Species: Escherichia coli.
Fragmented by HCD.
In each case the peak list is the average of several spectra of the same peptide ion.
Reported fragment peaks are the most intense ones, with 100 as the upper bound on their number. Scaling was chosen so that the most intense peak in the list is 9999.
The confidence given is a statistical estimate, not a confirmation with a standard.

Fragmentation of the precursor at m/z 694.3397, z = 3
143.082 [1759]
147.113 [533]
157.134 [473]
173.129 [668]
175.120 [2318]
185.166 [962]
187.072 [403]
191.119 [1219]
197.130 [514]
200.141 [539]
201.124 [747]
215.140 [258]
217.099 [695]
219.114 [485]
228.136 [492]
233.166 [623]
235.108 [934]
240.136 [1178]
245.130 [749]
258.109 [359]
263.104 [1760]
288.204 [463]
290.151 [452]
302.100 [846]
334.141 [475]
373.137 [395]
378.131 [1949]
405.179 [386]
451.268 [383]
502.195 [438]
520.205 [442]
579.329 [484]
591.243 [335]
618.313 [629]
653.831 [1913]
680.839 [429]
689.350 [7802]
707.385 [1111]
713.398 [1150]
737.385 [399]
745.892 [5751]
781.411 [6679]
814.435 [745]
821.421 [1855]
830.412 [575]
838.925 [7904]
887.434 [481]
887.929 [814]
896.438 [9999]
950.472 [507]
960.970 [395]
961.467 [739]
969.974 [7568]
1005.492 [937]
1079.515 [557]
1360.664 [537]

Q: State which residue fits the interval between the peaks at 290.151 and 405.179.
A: Peak-to-peak difference 115.028; matches aspartate (D), residue mass 115.027.

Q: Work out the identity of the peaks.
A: 143.08 (b2), 175.12 (y1), 187.07 (internal DA), 191.12 (internal AF-CO), 219.11 (internal AF), 235.11 (internal FD-CO), 258.11 (internal EQ), 263.10 (internal FD), 288.20 (y2), 290.15 (b3), 302.10 (internal DDA), 334.14 (internal AFD), 373.14 (internal ENE), 378.13 (internal FDD), 405.18 (b4), 451.27 (y3), 502.20 (b5-H2O), 520.21 (b5), 579.33 (y4), 591.24 (b6), 618.31 (y9++), 653.83 (y10++), 680.84 (y11-NH3++), 689.35 (y11++), 707.39 (y5), 737.39 (y12-NH3++), 745.89 (y12++), 781.41 (y13++), 830.41 (y14-NH3++), 838.93 (y14++), 887.43 (y15-H2O++), 887.93 (y15-NH3++), 896.44 (y15++), 950.47 (y7), 960.97 (y16-H2O++), 961.47 (y16-NH3++), 969.97 (y16++), 1005.49 (y17++), 1079.52 (y8), 1360.66 (y11-NH3)

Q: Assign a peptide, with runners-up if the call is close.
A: AAFDDAIAARENEQQYIR, probability 98%

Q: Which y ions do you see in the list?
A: y1, y2, y3, y4, y5, y7, y8, y9, y10, y11, y12, y13, y14, y15, y16 and y17.